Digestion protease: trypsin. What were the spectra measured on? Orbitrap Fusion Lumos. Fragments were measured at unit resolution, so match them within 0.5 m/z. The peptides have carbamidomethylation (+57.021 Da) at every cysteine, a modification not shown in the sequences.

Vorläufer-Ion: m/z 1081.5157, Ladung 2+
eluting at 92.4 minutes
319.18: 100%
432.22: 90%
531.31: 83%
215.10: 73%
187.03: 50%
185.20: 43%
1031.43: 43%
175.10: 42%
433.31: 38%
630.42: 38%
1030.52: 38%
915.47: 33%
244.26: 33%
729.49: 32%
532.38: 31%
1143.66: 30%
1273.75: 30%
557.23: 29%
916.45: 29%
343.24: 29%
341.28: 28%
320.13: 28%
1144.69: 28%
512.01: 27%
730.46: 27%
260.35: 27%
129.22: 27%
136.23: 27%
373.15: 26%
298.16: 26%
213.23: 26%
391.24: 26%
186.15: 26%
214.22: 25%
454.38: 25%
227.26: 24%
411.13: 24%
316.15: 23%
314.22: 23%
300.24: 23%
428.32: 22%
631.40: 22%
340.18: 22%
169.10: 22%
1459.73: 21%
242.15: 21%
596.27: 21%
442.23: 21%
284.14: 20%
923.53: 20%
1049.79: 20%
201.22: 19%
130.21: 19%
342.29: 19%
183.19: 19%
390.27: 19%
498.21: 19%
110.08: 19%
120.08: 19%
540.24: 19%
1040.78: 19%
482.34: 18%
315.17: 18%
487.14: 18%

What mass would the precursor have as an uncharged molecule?
2161.017 Da. Working: subtract the proton mass 1.00728 from the m/z, then multiply by 2.

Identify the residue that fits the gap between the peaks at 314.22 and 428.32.
A residue mass of 114.04, that of asparagine (N), matches the observed gap of 114.10.

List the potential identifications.
DVVNEM[+15.9949]GEELDADVVVIGSR - 0.99

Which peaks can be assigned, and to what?
y3 at 319.18; y4 at 432.22; y5 at 531.31; b2 at 215.10; a2 at 187.03; y1 at 175.10; y6 at 630.42; y10 at 1030.52; y9 at 915.47; y7 at 729.49; y5 M+1 at 532.38; y11 at 1143.66; b5 at 557.23; b4-NH3 at 411.13; b3 at 314.22; b4 at 428.32; b5-NH3 at 540.24

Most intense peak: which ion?
m/z 319.18: y3, the last 3 residues (GSR), charge 1+.

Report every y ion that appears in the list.
y1, y3, y4, y5, y6, y7, y9, y10 and y11.